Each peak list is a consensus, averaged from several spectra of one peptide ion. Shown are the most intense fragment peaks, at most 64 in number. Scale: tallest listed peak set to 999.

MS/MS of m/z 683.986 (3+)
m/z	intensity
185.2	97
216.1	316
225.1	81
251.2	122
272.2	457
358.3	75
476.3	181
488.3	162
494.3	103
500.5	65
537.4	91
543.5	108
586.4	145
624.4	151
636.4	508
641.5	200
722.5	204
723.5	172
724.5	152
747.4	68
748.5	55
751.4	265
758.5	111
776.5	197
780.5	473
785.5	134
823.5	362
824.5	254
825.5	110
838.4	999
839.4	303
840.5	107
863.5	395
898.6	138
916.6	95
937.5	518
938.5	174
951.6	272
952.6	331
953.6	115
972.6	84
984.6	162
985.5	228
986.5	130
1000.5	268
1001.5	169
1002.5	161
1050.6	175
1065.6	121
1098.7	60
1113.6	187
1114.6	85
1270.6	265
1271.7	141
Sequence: SQWQLHGYIVSDC[Carbamidomethyl]DSVR (99%)
Mods: carbamidomethylation on C13
Formula: C88H132N26O29S
Theoretical neutral mass: 2048.9374 Da
Backbone bonds with an ion: 8 of 16
Residues whose order the peaks leave open: S1-Q2, W3-H6, G7-Y8, D14-R17
Matched peaks: 216.1 b2, 476.3 y4, 636.4 y5, 641.5 b11-H2O 2+, 751.4 y6, 780.5 b6, 838.4 y7, 839.4 y7 M+1, 937.5 y8, 1000.5 b8, 1001.5 b8 M+1, 1050.6 y9, 1113.6 b9, 1114.6 b9 M+1, 1270.6 y11, 1271.7 y11 M+1

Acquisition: organism=Zea mays. Which fragmentation method? HCD. The fragment scans are low resolution (about ±0.5 m/z).